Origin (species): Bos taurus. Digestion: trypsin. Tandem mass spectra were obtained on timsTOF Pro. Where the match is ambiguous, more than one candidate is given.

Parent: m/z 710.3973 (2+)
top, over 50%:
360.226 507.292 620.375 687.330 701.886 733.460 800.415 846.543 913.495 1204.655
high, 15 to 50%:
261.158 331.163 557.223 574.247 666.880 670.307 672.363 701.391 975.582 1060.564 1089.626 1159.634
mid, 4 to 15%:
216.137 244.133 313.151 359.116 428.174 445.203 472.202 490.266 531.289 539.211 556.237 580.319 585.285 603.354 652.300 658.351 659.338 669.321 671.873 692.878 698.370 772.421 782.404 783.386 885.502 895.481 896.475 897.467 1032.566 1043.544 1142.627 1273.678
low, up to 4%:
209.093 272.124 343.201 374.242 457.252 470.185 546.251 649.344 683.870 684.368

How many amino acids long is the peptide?
It contains 12 residues.

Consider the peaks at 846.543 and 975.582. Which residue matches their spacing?
Subtraction gives 129.039, which matches the residue mass of glutamate (E) (129.043).

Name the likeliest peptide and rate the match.
SKDNELLLFVNK
Estimated probability: 99%

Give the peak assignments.
y2 +NK (261.158), y3 +V (360.226), y4 +F (507.292), y5 +L (620.375), y6 +L (733.460), y7 +L (846.543), y8 +E (975.582), y9 +N (1089.626), y10 +D (1204.655), y11^2 +K (666.880), b2 +SK (216.137), b3 +D (331.163), b4 +N (445.203), b5 +E (574.247), b6 +L (687.330), b7 +L (800.415), b8 +L (913.495), b8^2 (457.252), b9 +F (1060.564), b10 +V (1159.634), b10^2 (580.319), b11 +N (1273.678), y3-NH3 (343.201), y4-NH3 (490.266), y5-NH3 (603.354), b3-H2O (313.151), b4-NH3 (428.174), b5-H2O (556.237), b5-NH3 (557.223), b6-H2O (669.321), b6-NH3 (670.307), b7-H2O (782.404), b7-NH3 (783.386), b8-H2O (895.481), b8-NH3 (896.475), b9-NH3 (1043.544), a5 (546.251), a6 (659.338), a7 (772.421), a8 (885.502), a9 (1032.566), p-H2O^2 (701.391), p-NH3^2 (701.886), internal-LLF (374.242), internal-DNEL (472.202)

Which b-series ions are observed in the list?
b2, b3, b4, b5, b6, b7, b8, b9, b10 and b11.

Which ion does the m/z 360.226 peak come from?
m/z 360.226 corresponds to y3, i.e. the last 3 residues (VNK), charge 1+.